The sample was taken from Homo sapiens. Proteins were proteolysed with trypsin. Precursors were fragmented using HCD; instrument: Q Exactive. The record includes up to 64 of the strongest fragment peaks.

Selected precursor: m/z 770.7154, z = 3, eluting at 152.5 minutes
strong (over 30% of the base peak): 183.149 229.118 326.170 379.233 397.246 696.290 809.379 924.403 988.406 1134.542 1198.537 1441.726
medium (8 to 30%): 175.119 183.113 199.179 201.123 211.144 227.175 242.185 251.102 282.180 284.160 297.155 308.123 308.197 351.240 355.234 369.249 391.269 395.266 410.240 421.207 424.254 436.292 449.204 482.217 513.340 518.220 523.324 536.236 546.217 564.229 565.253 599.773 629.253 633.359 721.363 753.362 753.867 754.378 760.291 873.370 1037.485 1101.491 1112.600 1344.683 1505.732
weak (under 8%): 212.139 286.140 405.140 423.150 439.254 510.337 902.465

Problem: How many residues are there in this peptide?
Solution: 19 residues.

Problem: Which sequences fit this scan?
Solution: LDGN[+0.9840]YLKPPIPLDLMM[+15.9949]C[+57.0215]FR (confidence 0.95)

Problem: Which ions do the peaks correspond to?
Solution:
175.12	y1
201.12	a2
229.12	b2
286.14	b3
308.20	internal PPI
326.17	internal PLD
436.29	internal LKPP
439.25	internal IPLD
449.20	internal GN[+0.9840]YL
482.22	y3
536.24	a5
546.22	b5-H2O
564.23	b5
565.25	y4-CH4SO
599.77	y9^2+
629.25	y4
633.36	internal PPIPLD
696.29	y5-CH4SO
721.36	y12-CH4SO^2+
753.36	y12^2+
753.87	y12^2+ M+1
760.29	y5
809.38	y6-CH4SO
873.37	y6
902.47	b8
924.40	y7-CH4SO
988.41	y7
1037.49	y8-CH4SO
1101.49	y8
1112.60	b10
1134.54	y9-CH4SO
1198.54	y9
1344.68	y11-CH4SO
1441.73	y12-CH4SO
1505.73	y12

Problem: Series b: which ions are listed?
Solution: b2, b3, b5, b8 and b10.

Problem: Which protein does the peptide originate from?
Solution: Prolargin (PRELP, P51888), residues 357 to 375.